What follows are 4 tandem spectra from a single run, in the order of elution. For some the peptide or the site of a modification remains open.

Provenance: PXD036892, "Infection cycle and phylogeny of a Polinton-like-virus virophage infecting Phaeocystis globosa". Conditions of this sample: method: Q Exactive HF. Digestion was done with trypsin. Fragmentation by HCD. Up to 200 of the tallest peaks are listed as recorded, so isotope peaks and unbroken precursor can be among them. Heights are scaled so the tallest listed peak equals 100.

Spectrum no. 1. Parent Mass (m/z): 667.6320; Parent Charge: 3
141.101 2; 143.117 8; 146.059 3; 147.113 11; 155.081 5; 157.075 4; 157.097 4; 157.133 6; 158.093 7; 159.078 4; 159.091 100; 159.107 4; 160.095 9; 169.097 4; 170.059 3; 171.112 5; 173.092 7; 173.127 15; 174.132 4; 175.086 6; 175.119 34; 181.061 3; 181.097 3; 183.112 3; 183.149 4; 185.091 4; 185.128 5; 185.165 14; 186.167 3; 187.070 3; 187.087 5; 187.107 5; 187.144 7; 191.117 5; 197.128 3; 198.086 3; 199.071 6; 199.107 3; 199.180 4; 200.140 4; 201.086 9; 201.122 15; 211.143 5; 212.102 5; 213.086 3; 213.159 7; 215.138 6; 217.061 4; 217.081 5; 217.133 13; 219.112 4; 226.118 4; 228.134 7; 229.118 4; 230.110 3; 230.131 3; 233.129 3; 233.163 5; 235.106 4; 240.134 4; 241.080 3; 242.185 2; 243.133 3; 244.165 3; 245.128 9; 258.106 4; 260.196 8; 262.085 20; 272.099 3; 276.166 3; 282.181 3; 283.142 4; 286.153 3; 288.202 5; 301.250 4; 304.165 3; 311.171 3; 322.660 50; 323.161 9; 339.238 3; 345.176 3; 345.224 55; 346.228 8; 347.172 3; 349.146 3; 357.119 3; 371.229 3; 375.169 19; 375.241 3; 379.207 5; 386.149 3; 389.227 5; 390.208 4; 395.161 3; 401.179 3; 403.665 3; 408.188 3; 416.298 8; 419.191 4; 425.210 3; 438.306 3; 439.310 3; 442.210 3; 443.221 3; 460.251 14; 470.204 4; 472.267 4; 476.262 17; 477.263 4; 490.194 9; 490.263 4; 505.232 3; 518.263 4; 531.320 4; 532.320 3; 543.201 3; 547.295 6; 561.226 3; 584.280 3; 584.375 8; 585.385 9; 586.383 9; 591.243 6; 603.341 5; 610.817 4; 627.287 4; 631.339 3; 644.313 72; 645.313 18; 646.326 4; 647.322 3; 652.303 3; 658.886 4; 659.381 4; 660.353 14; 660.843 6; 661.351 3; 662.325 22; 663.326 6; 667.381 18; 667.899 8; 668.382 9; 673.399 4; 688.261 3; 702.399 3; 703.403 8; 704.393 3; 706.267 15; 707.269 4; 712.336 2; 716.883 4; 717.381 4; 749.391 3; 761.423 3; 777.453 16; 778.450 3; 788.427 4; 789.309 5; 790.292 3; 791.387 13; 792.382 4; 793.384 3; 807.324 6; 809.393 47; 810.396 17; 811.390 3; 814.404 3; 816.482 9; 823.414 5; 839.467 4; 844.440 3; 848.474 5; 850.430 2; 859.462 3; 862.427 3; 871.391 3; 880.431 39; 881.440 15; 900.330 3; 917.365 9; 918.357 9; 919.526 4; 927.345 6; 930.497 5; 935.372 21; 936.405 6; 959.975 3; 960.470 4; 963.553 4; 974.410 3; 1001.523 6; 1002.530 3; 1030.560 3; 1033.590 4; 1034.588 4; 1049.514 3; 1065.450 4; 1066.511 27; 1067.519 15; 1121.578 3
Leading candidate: M(ox)NIDTDTQWAFW(ox)DGLR
ID confidence: likely
Fragment matches: {"143.12": "internal GL-CO", "158.09": "y1-NH3", "159.09": "immonium W", "160.10": "immonium W 13C", "171.11": "internal GL", "175.12": "y1", "191.12": "internal AF-CO", "198.09": "b2-CH4SO", "199.07": "internal DT-H2O", "200.14": "internal NI-CO", "201.12": "internal ID-CO", "217.08": "internal DT", "219.11": "internal AF", "228.13": "internal NI", "229.12": "internal ID", "262.09": "b2", "288.20": "y2", "311.17": "b3-CH4SO", "322.66": "y5-H2O++", "323.16": "y5-H2O++ 13C", "345.22": "y3", "346.23": "y3 13C", "347.17": "a3", "375.17": "b3", "443.22": "y4-NH3", "460.25": "y4", "490.19": "b4", "591.24": "b5", "644.31": "y5-H2O", "645.31": "y5-H2O 13C", "662.33": "y5", "663.33": "y5 13C", "688.26": "b6-H2O", "706.27": "b6", "707.27": "b6 13C", "789.31": "b7-H2O", "790.29": "b7-NH3", "791.39": "y6-H2O", "807.32": "b7", "809.39": "y6", "810.40": "y6 13C", "862.43": "y7-H2O", "880.43": "y7", "881.44": "y7 13C", "917.37": "b8-H2O", "935.37": "b8", "1066.51": "y8", "1067.52": "y8 13C"}

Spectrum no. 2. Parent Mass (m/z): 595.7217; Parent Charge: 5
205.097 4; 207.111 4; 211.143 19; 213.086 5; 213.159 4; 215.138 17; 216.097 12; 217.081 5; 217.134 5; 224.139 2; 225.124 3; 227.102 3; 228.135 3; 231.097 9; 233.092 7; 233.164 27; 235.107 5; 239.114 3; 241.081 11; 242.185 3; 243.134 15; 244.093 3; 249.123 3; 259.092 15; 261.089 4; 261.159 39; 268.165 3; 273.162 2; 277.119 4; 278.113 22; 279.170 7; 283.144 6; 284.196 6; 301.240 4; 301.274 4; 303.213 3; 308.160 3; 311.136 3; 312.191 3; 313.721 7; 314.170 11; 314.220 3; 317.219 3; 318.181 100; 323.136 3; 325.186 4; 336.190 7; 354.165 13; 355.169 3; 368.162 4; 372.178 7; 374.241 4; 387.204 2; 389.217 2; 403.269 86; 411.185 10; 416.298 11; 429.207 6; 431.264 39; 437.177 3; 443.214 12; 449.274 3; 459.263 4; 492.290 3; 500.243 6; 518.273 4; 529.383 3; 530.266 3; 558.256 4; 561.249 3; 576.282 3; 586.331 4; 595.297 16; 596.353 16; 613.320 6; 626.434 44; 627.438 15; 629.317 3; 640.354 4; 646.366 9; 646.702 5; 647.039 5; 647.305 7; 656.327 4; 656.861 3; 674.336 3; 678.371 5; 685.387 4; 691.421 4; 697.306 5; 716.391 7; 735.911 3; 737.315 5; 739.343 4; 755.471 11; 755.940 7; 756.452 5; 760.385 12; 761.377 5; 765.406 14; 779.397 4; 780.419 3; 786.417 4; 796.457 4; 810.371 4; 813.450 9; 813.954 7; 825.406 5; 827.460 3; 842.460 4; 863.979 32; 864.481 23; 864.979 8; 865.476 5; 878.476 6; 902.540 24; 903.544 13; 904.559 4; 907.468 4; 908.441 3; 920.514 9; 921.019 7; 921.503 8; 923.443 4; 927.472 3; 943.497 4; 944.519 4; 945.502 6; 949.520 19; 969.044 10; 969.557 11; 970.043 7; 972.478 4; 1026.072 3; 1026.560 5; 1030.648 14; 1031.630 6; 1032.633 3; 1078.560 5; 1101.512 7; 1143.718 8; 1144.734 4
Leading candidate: AIEELGFYNPLTDETHLKFEPIIKR with an M+1 precursor
ID confidence: probable
Fragment matches: {"303.21": "y2", "312.19": "internal PLT", "313.72": "y5++", "314.17": "b3", "314.22": "y5++ 13C", "318.18": "internal LGF", "325.19": "internal NPL", "354.17": "internal IEE-H2O", "355.17": "internal IEE-H2O 13C", "368.16": "internal GFY", "372.18": "internal IEE", "416.30": "y3", "443.21": "b4", "529.38": "y4", "613.32": "b6", "626.43": "y5", "627.44": "y5 13C", "646.37": "y16+++", "646.70": "y16+++ 13C", "647.04": "y16+++ 13C2", "691.42": "y11++", "755.47": "y6", "755.94": "y12++", "760.39": "b7", "813.45": "y13++", "813.95": "y13++ 13C", "863.98": "y14++", "864.48": "y14++ 13C", "864.98": "y14++ 13C2", "865.48": "y14++ 13C3", "902.54": "y7", "903.54": "y7 13C", "920.51": "y15++", "921.02": "y15++ 13C", "923.44": "b8", "969.04": "y16++", "972.48": "b17++", "1026.07": "y17++", "1030.65": "y8", "1143.72": "y9"}

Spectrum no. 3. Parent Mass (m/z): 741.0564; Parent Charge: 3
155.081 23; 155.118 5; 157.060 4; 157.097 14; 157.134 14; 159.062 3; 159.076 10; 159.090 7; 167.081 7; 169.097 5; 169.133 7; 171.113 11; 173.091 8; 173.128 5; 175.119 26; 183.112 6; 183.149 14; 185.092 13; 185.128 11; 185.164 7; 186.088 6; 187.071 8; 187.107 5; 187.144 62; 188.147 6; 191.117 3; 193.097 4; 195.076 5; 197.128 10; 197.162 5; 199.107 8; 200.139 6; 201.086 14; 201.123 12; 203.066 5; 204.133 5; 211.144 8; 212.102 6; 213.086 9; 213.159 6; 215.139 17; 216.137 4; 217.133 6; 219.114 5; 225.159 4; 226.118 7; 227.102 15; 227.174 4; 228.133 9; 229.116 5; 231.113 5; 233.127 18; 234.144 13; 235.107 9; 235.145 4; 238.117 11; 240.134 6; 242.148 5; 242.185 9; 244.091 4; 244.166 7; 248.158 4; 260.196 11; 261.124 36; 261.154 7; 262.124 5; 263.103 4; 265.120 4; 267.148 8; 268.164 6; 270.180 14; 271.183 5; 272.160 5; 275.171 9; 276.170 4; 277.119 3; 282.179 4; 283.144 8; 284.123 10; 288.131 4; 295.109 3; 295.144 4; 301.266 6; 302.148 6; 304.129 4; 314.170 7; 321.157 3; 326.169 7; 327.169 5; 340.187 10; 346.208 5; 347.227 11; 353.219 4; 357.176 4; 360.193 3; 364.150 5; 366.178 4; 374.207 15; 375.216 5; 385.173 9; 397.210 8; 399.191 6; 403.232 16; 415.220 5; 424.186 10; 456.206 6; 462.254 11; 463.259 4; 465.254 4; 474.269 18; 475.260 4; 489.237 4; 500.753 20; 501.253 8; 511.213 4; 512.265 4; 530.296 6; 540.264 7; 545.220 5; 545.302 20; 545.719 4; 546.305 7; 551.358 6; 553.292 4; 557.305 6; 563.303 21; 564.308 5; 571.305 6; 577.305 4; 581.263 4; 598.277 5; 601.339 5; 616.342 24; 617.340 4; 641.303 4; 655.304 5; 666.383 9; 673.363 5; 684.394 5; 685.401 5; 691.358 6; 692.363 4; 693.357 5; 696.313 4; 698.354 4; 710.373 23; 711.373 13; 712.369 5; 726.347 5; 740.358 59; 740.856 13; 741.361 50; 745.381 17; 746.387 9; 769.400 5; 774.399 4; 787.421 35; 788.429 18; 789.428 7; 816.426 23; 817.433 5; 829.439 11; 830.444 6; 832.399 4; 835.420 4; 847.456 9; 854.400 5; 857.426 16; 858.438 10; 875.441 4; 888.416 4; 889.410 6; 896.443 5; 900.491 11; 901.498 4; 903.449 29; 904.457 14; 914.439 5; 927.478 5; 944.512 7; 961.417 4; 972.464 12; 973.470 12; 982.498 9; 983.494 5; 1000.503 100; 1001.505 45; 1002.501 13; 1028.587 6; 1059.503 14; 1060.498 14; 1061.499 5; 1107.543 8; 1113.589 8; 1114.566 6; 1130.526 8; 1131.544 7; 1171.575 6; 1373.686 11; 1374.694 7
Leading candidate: GVLAETLYPYLPSAEAAAGAGAK with an M+1 precursor
ID confidence: confident
Fragment matches: {"157.10": "b2", "186.09": "internal GAG", "200.14": "y2-H2O", "201.12": "y2-NH3", "242.19": "a3", "270.18": "b3", "271.18": "b3 13C", "275.17": "y3", "314.17": "internal LAE", "346.21": "y4", "374.21": "internal LYP", "385.17": "internal PSAE", "403.23": "y5", "415.22": "internal LAET", "424.19": "internal YPY", "456.21": "internal PSAEA", "474.27": "y6", "500.75": "y12++", "501.25": "y12++ 13C", "545.30": "y7", "546.31": "y7 13C", "553.29": "b6-H2O", "557.31": "y13++", "571.31": "b6", "616.34": "y8", "666.38": "b7-H2O", "684.39": "b7", "685.40": "b7 13C", "745.38": "y9", "746.39": "y9 13C", "816.43": "y10", "817.43": "y10 13C", "829.44": "b8-H2O", "830.44": "b8-H2O 13C", "847.46": "b8", "903.45": "y11", "904.46": "y11 13C", "944.51": "b9", "982.50": "y12-H2O", "983.49": "y12-H2O 13C", "1000.50": "y12", "1001.51": "y12 13C", "1002.50": "y12 13C2", "1113.59": "y13", "1373.69": "y15", "1374.69": "y15 13C"}

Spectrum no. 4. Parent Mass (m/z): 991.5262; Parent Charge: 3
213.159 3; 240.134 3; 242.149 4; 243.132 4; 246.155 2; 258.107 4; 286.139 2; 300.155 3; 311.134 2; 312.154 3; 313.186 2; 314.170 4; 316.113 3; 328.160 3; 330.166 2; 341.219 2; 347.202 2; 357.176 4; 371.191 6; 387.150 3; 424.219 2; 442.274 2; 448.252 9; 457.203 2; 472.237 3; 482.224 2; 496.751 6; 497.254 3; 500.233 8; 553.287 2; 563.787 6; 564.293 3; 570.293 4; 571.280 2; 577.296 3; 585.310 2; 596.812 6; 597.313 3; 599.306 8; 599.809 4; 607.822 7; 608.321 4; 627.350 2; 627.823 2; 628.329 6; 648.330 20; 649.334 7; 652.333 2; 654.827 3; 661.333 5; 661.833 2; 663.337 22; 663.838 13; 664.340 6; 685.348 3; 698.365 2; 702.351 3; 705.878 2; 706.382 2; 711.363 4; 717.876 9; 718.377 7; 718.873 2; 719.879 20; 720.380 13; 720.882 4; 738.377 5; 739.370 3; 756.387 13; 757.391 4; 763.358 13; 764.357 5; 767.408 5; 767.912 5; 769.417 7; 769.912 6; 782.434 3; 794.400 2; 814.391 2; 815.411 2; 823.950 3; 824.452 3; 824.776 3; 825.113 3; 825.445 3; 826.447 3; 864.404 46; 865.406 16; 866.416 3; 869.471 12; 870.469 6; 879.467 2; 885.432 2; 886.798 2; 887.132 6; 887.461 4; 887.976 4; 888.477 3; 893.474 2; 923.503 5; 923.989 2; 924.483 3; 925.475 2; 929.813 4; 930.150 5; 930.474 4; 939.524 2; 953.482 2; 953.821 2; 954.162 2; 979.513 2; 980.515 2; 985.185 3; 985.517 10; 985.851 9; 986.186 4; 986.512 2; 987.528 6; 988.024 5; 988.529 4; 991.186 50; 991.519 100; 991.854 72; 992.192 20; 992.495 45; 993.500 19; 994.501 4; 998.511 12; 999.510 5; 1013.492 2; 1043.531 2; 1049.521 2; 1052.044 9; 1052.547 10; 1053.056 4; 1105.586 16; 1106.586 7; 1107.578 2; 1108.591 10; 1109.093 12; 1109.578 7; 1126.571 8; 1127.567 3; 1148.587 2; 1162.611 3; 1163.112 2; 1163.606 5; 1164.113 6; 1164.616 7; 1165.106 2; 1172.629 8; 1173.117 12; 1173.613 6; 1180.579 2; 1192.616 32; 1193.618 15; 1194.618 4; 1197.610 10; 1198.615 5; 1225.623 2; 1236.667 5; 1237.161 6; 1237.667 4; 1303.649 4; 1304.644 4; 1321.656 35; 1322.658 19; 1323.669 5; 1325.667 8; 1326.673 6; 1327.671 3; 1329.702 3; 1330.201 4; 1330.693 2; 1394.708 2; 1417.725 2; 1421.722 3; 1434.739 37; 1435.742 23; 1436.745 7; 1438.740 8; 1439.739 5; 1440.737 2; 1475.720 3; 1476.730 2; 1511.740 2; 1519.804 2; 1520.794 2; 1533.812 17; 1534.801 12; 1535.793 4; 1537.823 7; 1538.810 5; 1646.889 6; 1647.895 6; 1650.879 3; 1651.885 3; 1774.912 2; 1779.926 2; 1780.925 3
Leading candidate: LAEGEKQLEQAQLVIESIKTDAETTAR with an M+1 precursor
ID confidence: confident
Fragment matches: {"213.16": "internal LV", "242.15": "internal QL", "243.13": "internal LE", "246.16": "y2", "258.11": "internal EQ", "312.15": "internal IES-H2O", "313.19": "internal AQL", "314.17": "b3", "316.11": "internal EGE", "328.16": "internal QAQ", "330.17": "internal IES", "341.22": "internal QLV", "347.20": "y3", "371.19": "b4", "387.15": "internal AEGE", "448.25": "y4", "457.20": "internal EQAQ", "472.24": "a5", "482.22": "b5-H2O", "496.75": "y9++", "497.25": "y9++ 13C", "500.23": "b5", "563.79": "b10++", "564.29": "b10++ 13C", "577.30": "y5", "596.81": "y11++", "597.31": "y11++ 13C", "599.31": "b11++", "599.81": "b11++ 13C", "628.33": "b6", "648.33": "y6", "649.33": "y6 13C", "652.33": "y12-H2O++", "654.83": "b12-NH3++", "661.33": "y12++", "661.83": "y12++ 13C", "663.34": "b12++", "663.84": "b12++ 13C", "664.34": "b12++ 13C2", "711.36": "b13-NH3++", "717.88": "y13++", "718.38": "y13++ 13C", "718.87": "y13++ 13C2", "719.88": "b13++", "720.38": "b13++ 13C", "720.88": "b13++ 13C2", "738.38": "b7-H2O", "756.39": "b7", "757.39": "b7 13C", "763.36": "y7", "764.36": "y7 13C", "767.41": "y14++", "767.91": "y14++ 13C", "769.42": "b14++", "769.91": "b14++ 13C", "823.95": "y15++", "824.45": "y15++ 13C", "864.40": "y8", "865.41": "y8 13C", "866.42": "y8 13C2", "869.47": "b8", "870.47": "b8 13C", "879.47": "y16-NH3++", "886.80": "y24+++", "887.13": "y24+++ 13C", "887.46": "y24+++ 13C2", "887.98": "y16++", "888.48": "y16++ 13C", "923.50": "y17++", "925.48": "b17-NH3++", "929.81": "y25+++", "930.15": "y25+++ 13C", "985.19": "precursor-H2O+++", "985.52": "precursor-NH3+++", "985.85": "precursor-NH3+++ 13C", "986.19": "precursor-NH3+++ 13C2", "986.51": "precursor-NH3+++ 13C3", "987.53": "y18++", "988.02": "y18++ 13C", "988.53": "y18++ 13C2", "991.19": "precursor+++", "991.52": "precursor+++ 13C", "991.85": "precursor+++ 13C2", "992.19": "precursor+++ 13C3", "998.51": "b9", "999.51": "b9 13C", "1043.53": "y19-NH3++", "1052.04": "y19++", "1052.55": "y19++ 13C", "1053.06": "y19++ 13C2", "1105.59": "y10", "1106.59": "y10 13C", "1108.59": "y20++", "1109.09": "y20++ 13C", "1126.57": "b10", "1127.57": "b10 13C", "1162.61": "b21++", "1163.11": "b21++ 13C", "1163.61": "y21-H2O++", "1164.11": "y21-H2O++ 13C", "1164.62": "y21-H2O++ 13C2", "1172.63": "y21++", "1180.58": "b11-NH3", "1192.62": "y11", "1193.62": "y11 13C", "1194.62": "y11 13C2", "1197.61": "b11", "1198.62": "b11 13C", "1236.67": "y22++", "1237.16": "y22++ 13C", "1237.67": "y22++ 13C2", "1303.65": "y12-H2O", "1304.64": "y12-H2O 13C", "1321.66": "y12", "1322.66": "y12 13C", "1323.67": "y12 13C2", "1325.67": "b12", "1326.67": "b12 13C", "1327.67": "b12 13C2", "1329.70": "y24++", "1330.20": "y24++ 13C", "1330.69": "y24++ 13C2", "1417.73": "y13-NH3", "1421.72": "b13-NH3", "1434.74": "y13", "1435.74": "y13 13C", "1436.75": "y13 13C2", "1438.74": "b13", "1439.74": "b13 13C", "1440.74": "b13 13C2", "1519.80": "b14-H2O", "1520.79": "b14-NH3", "1533.81": "y14", "1537.82": "b14", "1646.89": "y15", "1647.90": "y15 13C", "1779.93": "b16", "1780.93": "b16 13C"}